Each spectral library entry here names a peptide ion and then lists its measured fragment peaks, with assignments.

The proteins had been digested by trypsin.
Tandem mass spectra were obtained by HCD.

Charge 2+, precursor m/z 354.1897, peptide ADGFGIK
115.087 76
120.081 931 "imm. F"
129.103 188 "y1-H2O+"
130.087 133 "y1-NH3+"
136.076 59
141.066 281
143.118 75
147.113 294 "y1+"
157.134 999
158.093 90
159.077 211 "a2+"
159.093 60
173.129 106
175.120 300
185.129 209
187.072 102 "b2+"
190.098 57
201.088 46
215.140 57
217.098 56
228.136 48
234.146 169
248.162 60
262.120 157 "int. GFG"
305.162 141
317.220 108 "y3+"
322.189 63
333.217 80
377.146 103 "int. DGFG"
393.226 351
446.303 51
504.253 146
505.249 75
521.310 226 "y5+"
522.267 838
560.341 49
618.327 58 "y6-H2O+"
635.352 95
636.340 213 "y6+"
745.428 53
Estimated confidence: probable

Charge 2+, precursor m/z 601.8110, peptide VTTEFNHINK
110.072 709 "imm. H"
119.082 539
120.081 426 "imm. F"
128.107 302
129.103 823 "y1-H2O+"
130.087 340 "y1-NH3+"
136.076 139
147.113 439 "y1+"
156.077 279
157.134 133
171.113 174
173.129 999 "a2+"
175.122 274
183.114 159 "b2-H2O+"
185.093 147 "int. TT-H2O"
195.075 185
201.124 487 "b2+"
203.103 187 "int. TT"
213.101 163
230.114 332
240.136 127
244.167 123
261.157 226 "y2+"
272.163 171
388.174 193
446.238 124
527.241 132
569.266 164
574.375 148
625.345 126 "y5+"
629.265 155
704.379 241
742.352 125
772.413 266 "y6+"
775.342 385
832.414 123
901.456 203 "y7+"
973.444 766
1002.510 433 "y8+"
1103.548 141 "y9+"
Estimated confidence: confident

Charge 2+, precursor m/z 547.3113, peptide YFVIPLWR
110.072 219
120.081 723 "imm. F"
129.103 343
130.087 172
136.076 999 "imm. Y"
147.114 201
157.134 769
159.092 123 "imm. W"
175.120 436 "y1+"
185.130 406
185.164 116
187.091 127
204.135 238
231.063 138
265.106 224
283.145 779 "a2+"
311.140 534 "b2+"
498.738 196
517.314 129
554.285 187
555.245 244
562.785 239
571.338 670 "y4+"
590.783 120
606.774 201
618.360 331
663.320 252
670.825 215
684.425 258 "y5+"
698.839 268
699.340 292
718.362 139
727.369 226
727.861 142
749.401 401
753.881 218
762.887 383
783.492 524 "y6+"
873.464 130
930.555 113 "y7+"
Estimated confidence: confident

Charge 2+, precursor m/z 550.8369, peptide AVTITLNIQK
120.082 109
129.103 190 "y1-H2O+"
130.087 118 "y1-NH3+"
136.076 158
143.119 999 "a2+"
147.113 216 "y1+"
171.113 450 "b2+"
175.119 192
183.114 195 "int. VT-H2O"
187.145 536 "int. TI-CO"
199.181 159
201.124 415 "int. VT"
215.140 189 "int. TI"
226.155 95
228.135 111 "int. LN"
229.119 477
244.166 560 "a3+"
254.151 192 "b3-H2O+"
257.161 82 "y2-H2O+"
258.146 104 "y2-NH3+"
272.165 168 "b3+"
275.172 144 "y2+"
329.183 180 "int. TLN"
339.240 99
343.164 169
357.253 109
383.194 92
388.257 99 "y3+"
442.263 107
502.301 119 "y4+"
586.320 130
615.386 120 "y5+"
699.406 225 "y6-NH3+"
716.432 522 "y6+"
800.453 183
829.514 96 "y7+"
855.506 97
871.491 219
930.563 274 "y8+"
986.513 176
Estimated confidence: confident

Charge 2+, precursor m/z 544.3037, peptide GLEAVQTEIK
110.072 103
120.081 459
129.103 332 "y1-H2O+"
130.087 114 "y1-NH3+"
136.076 741
143.119 999 "a2+"
147.113 262 "y1+"
171.114 458 "b2+"
173.129 107
175.120 302
189.070 151
199.182 197
207.113 217
212.104 116
227.176 100
249.161 149
260.199 92 "y2+"
300.157 102 "b3+"
397.721 170
399.214 168
491.297 92
512.297 185
533.294 107
546.274 100
548.323 218
618.351 99 "y5+"
619.353 125
640.353 336
695.346 128
697.372 93
718.427 99
766.384 89
787.423 542
788.438 280
789.451 147
794.427 130
854.459 130
865.451 104
918.505 150
957.530 145
Estimated confidence: confident